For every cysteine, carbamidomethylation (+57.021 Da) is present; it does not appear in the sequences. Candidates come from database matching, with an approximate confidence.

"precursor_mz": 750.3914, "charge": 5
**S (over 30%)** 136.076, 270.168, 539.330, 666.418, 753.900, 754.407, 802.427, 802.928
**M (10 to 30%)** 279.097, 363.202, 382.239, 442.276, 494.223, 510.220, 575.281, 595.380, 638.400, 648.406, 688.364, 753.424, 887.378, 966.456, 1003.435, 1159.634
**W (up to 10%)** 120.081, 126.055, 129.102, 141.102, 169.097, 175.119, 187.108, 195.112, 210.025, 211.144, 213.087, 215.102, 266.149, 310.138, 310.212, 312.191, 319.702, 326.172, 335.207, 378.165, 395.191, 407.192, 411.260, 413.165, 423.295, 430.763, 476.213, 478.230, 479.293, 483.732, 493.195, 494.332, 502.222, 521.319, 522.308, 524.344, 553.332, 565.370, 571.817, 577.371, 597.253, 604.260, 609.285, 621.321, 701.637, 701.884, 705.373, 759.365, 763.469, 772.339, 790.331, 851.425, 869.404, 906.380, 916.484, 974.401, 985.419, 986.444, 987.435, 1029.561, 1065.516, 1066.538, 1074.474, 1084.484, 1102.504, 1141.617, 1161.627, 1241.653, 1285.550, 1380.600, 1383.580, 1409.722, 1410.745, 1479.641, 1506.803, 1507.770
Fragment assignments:
* 539.330 = y5
* 802.928 = y15^2 13C
* 666.418 = b7
* 802.427 = y15^2
* 136.076 = imm Y
* 754.407 = y14^2 13C
* 270.168 = y5^2
* 753.900 = y14^2
* 638.400 = y6
* 363.202 = int. APPP
* 753.424 = y7
* 648.406 = b7-18
* 575.281 = int. PPPAPD
* 442.276 = y4
* 279.097 = int. YD
* 595.380 = b6
* 510.220 = int. PPAED
* 1159.634 = b12
* 494.223 = int. PPPDS
* 916.484 = y8
* 407.192 = int. PPPD
* 266.149 = int. APP
* 411.260 = b4
* 213.087 = int. PD
* 604.260 = int. PDLYD
* 565.370 = int. PLVLAA
* 187.108 = int. DV-28
* 310.212 = int. PLV
* 195.112 = int. PP
* 763.469 = b8
* 1241.653 = y11
* 378.165 = int. DVY
* 524.344 = b5
* 326.172 = int. PDL
* 577.371 = b6-18
* 478.230 = int. PPAPD
* 609.285 = int. PPAEDV
* 1141.617 = b12-18
* 395.191 = int. PPAE
* 312.191 = b3
* 169.097 = int. AP
* 705.373 = y13^2
* 215.102 = int. DV
* 522.308 = y5-17
* 175.119 = y1
* 310.138 = int. PPD
* 211.144 = int. PL
* 494.332 = int. PLVLA
* 141.102 = int. AP-28
* 413.165 = int. PAED
* 423.295 = int. PLVL
* 1506.803 = y14
* 319.702 = y6^2
* 493.195 = int. DVYD
Suggested sequence: TPLVLAAPPPDSPPAEDVYDVPPPAPDLYDVPPGLR (prob. 0.99)
Calculated mass: 3746.9083 Da | Protein's organism: Homo sapiens | Observed mass: 3746.921 Da | Residues the ladder does not order: T1-L3, P9-S12, P13-V21, P24-A25, P26-L28, P33-L35

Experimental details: Sampled organism(s): Homo sapiens. Sample conditions: strain: HUVEC; material: endothelial cell lysate immunoprecipitate; genotype: wild-type p130Cas overexpression; treatment: VEGF; time: 60 min; extract: p130Cas IP; method: nanoLC-MS/MS Q Exactive, label-free DDA. Digested with trypsin. Tandem mass spectra were obtained by HCD.